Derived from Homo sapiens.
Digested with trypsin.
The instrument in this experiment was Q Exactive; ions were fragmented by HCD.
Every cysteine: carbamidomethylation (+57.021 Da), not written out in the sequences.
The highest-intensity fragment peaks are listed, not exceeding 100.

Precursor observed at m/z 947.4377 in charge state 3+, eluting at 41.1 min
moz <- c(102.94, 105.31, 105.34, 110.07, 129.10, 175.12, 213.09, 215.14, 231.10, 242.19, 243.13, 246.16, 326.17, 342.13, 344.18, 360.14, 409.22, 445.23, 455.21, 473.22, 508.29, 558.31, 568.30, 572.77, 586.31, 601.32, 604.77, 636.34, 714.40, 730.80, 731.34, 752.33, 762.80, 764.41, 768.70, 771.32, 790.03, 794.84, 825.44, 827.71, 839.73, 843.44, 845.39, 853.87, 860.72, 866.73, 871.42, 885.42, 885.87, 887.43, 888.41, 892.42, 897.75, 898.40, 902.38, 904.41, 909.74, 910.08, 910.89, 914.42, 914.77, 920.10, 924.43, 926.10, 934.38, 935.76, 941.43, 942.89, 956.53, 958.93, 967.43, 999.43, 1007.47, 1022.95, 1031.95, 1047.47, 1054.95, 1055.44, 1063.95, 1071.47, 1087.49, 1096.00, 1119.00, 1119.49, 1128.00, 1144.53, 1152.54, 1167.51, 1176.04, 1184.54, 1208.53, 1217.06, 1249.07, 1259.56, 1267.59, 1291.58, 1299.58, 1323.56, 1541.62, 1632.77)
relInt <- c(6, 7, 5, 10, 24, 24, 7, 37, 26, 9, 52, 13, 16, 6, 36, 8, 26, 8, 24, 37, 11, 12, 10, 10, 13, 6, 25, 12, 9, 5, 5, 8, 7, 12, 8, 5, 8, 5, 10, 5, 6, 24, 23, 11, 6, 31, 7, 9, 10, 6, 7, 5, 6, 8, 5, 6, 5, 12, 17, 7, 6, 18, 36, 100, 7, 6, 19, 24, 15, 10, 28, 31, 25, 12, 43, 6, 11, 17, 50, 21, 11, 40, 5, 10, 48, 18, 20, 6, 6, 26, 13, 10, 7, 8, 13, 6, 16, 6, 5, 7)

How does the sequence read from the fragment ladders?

Precursor m/z = 947.4377, charge = 3+, neutral mass = 2839.291 Da.

From the C-terminus, the y series, with water plus one proton (19.018) as its origin:
y1 175.12: +156.10 = R
y2 246.16: +71.04 = A
y3 409.22: +163.06 = Y
y4 508.29: +99.07 = V
y5 636.34: +128.05 = Q
y6 764.41: +128.07 = Q
y7 924.43: +160.02 = C(+57.02)
y8 1071.47: +147.04 = M(+15.99)
y9 1208.53: +137.06 = H
y10 1323.56: +115.03 = D
y ion 1541.62: +218.06 = a gap (could be A + M(+15.99), or M + S, in either order)
Last y ion to MH+: 1298.68 = a gap of unknown composition

b-ion series, N-terminus onward, starting at 1.007 (a proton):
b2 243.13: +242.12 = a gap (could be E + L/I, or K + N, in either order)
b3 344.18: +101.05 = T
b4 473.22: +129.04 = E
b5 586.31: +113.09 = L/I
b6 714.40: +128.09 = K
b7 843.44: +129.04 = E
b8 956.53: +113.09 = L/I
b ion 1632.77: +676.24 = a gap of unknown composition

Between the cleavages of b 956.53 and y 1541.62, by the precursor mass: 343.16 = a gap of unknown composition

So far the sequence reads [242.12]TELKEL[343.16][218.06]DHM(ox)CQQVYAR, with masses in place of the unread parts. Leu and Ile weigh the same, so both are written L.

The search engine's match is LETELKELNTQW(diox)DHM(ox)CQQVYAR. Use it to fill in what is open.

242.12 = LE (calculated 242.127)
343.16 = NTQ (calculated 343.149)
218.06 = W(diox) (calculated 218.069)
Total: 2839.291 Da calculated, 2839.291 Da from the precursor.

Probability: 90%
What each peak is: 110.07 (immonium H); 175.12 (y1); 213.09 (ET-H2O internal); 215.14 (a2); 231.10 (ET internal); 242.19 (LK internal); 243.13 (b2); 246.16 (y2); 326.17 (b3-H2O); 342.13 (ETE-H2O internal); 344.18 (b3); 360.14 (ETE internal); 409.22 (y3); 445.23 (a4); 455.21 (b4-H2O); 473.22 (b4); 508.29 (y4); 558.31 (a5); 568.30 (b5-H2O); 572.77 (y9-CH4SO 2+); 586.31 (b5); 604.77 (y9 2+); 636.34 (y5); 714.40 (b6); 762.80 (y11-NH3 2+); 764.41 (y6); 771.32 (y11 2+); 825.44 (b7-H2O); 843.44 (b7); 853.87 (y13-CH4SO 2+); 866.73 (y20 3+); 885.42 (b14 2+); 885.87 (y13 2+); 909.74 (y21 3+); 910.08 (y21 3+ M+1); 910.89 (y14-CH4SO 2+); 924.43 (y7); 926.10 (p-CH4SO 3+); 934.38 (y14-NH3 2+); 941.43 (p-H2O 3+); 942.89 (y14 2+); 956.53 (b8); 958.93 (b15 2+); 967.43 (y15-CH4SO 2+); 999.43 (y15 2+); 1007.47 (y8-CH4SO); 1031.95 (y16-CH4SO 2+); 1054.95 (y16-H2O 2+); 1055.44 (y16-NH3 2+); 1063.95 (y16 2+); 1071.47 (y8); 1096.00 (y17-CH4SO 2+); 1119.00 (y17-H2O 2+); 1119.49 (y17-NH3 2+); 1128.00 (y17 2+); 1144.53 (y9-CH4SO); 1152.54 (y18-CH4SO 2+); 1184.54 (y18 2+); 1208.53 (y9); 1249.07 (y19 2+); 1259.56 (y10-CH4SO); 1267.59 (y20-CH4SO 2+); 1299.58 (y20 2+); 1323.56 (y10); 1541.62 (y11); 1632.77 (b13)